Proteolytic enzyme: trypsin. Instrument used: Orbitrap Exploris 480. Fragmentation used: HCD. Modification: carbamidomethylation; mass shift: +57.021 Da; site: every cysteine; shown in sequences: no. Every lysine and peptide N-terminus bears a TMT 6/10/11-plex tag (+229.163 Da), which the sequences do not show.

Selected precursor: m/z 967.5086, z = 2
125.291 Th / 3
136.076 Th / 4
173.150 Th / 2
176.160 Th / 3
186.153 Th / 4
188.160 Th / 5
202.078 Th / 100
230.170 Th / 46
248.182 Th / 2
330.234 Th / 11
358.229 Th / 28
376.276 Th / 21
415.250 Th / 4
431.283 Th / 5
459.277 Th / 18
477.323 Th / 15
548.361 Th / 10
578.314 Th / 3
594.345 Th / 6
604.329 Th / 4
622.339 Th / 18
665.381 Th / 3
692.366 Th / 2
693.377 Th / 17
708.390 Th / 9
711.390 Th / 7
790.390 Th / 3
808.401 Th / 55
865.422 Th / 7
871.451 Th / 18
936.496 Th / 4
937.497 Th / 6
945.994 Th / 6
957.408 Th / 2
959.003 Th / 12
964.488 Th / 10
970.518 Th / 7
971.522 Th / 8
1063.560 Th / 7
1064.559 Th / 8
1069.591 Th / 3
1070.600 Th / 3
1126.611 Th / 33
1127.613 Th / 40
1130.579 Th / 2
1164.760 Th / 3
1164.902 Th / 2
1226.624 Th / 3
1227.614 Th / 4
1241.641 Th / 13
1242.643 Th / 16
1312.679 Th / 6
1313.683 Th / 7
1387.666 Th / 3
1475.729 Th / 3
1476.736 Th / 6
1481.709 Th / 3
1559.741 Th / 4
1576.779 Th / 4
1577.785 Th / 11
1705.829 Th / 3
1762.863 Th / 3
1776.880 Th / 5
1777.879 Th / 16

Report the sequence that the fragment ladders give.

Charge 2+ and m/z 967.5086 put the neutral mass of the precursor at 1933.003 Da.

y series, C-terminal end first, starting from the mass of water plus a proton (19.018):
y1 376.276: +357.258 = K(+229.16)
y2 477.323: +101.047 = T
y3 548.361: +71.038 = A
y4 708.390: +160.029 = C(+57.02)
y5 871.451: +163.061 = Y
y6 970.518: +99.067 = V
y7 1069.591: +99.073 = V
y8 1126.611: +57.020 = G
y9 1241.641: +115.030 = tentatively D
y10 1312.679: +71.038 = A
y11 1475.729: +163.050 = Y
y12 1576.779: +101.050 = T
Subtracting the last y ion from MH+: 357.23 = Q with the terminal +229.16

Beginning at a proton (1.007), read the b ions from the N-terminus:
b1 358.229: +357.222 = Q with the terminal +229.16
b2 459.277: +101.048 = T
b3 622.339: +163.062 = Y
b4 693.377: +71.038 = A
b5 808.401: +115.024 = tentatively D
b6 865.422: +57.021 = G
b7 964.488: +99.066 = V
b8 1063.560: +99.072 = V
b9 1226.624: +163.064 = Y

Sequence with mass gaps: QTYA{115.024}GVVYCATK.

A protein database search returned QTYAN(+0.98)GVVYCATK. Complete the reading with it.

N(+0.98) weighs 115.027, for the gap of 115.024.
Total: 1933.002 Da calculated, 1933.003 Da from the precursor.

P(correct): 99%
Annotation:
ion	m/z
y1 +K	376.276
y2 +T	477.323
y3 +A	548.361
y4 +C	708.390
y5 +Y	871.451
y6 +V	970.518
y7 +V	1069.591
y8 +G	1126.611
y9 +N(+0.98)	1241.641
y10 +A	1312.679
y11 +Y	1475.729
y12 +T	1576.779
b1 +Q	358.229
b2 +T	459.277
b3 +Y	622.339
b4 +A	693.377
b5 +N(+0.98)	808.401
b6 +G	865.422
b7 +V	964.488
b8 +V	1063.560
b9 +Y	1226.624
b3-H2O	604.329
b5-H2O	790.390
a1	330.234
a2	431.283
a3	594.345
a4	665.381
a7	936.496
prec-NH3++	959.003
imm(Y)	136.076
intact tag	230.170
y6 M+1	971.522
b8 M+1	1064.559
y7 M+1	1070.600
y8 M+1	1127.613
y9 M+1	1242.643
y10 M+1	1313.683